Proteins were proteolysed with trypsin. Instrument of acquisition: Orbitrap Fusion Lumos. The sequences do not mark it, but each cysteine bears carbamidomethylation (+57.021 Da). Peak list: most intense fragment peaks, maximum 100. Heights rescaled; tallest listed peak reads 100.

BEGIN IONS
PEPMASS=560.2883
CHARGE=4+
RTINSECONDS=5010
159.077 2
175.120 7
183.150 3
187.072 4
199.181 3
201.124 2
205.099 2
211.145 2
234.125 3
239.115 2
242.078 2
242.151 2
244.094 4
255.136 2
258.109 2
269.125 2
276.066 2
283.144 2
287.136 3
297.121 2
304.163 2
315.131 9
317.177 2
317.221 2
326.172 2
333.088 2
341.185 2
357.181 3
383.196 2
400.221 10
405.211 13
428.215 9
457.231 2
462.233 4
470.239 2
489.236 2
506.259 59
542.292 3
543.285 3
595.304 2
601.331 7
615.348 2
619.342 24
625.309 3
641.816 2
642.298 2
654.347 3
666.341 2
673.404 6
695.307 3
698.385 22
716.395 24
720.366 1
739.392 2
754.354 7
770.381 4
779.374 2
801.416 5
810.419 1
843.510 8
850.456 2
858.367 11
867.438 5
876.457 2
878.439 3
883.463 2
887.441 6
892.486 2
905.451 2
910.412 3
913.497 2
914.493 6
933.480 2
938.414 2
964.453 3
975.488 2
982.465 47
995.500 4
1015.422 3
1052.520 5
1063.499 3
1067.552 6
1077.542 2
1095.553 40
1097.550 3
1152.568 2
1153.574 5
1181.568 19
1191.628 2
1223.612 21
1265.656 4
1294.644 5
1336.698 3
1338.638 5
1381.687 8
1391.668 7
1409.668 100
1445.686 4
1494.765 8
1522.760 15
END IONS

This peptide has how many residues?
Its length is 20 residues.

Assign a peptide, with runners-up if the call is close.
ADAGLPDKHFEIDLPLTTER [almost certain, 99%]

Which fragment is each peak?
1409.668  b13
506.259  y4
716.395  y6
619.342  y5
698.385  y6-H2O
1181.568  b11
1522.760  b14
405.211  y3
400.221  a5
315.131  b4
428.215  b5
1381.687  a13
1494.765  a14
601.331  y5-H2O
175.120  y1
754.354  internal PDKHFE
1391.668  b13-H2O
887.441  b9-H2O
1294.644  b12
1052.520  b10
1153.574  a11
187.072  b2
244.094  internal DAG
183.150  internal LP-CO
625.309  internal PDKHF
357.181  internal DAGL
287.136  y2-NH3
304.163  y2
211.145  internal LP
341.185  internal PDK
489.236  y4-NH3
159.077  a2
297.121  b4-H2O
242.151  internal AGL
326.172  internal LPD
258.109  b3
383.196  internal GLPD
905.451  b9

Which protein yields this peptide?
Aldehyde oxidase/xanthine dehydrogenase a/b hammerhead domain-containing protein (g.42834, A0A1B6ENJ0, Cuerna arida), residues 678 to 697; number of other genes with the same peptide: 1.

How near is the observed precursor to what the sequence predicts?
Against the calculated m/z of 560.2905, the error is -3.9 ppm.

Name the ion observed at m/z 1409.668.
m/z 1409.668 represents b13, namely the first 13 residues (ADAGLPDKHFEID), charge 1+.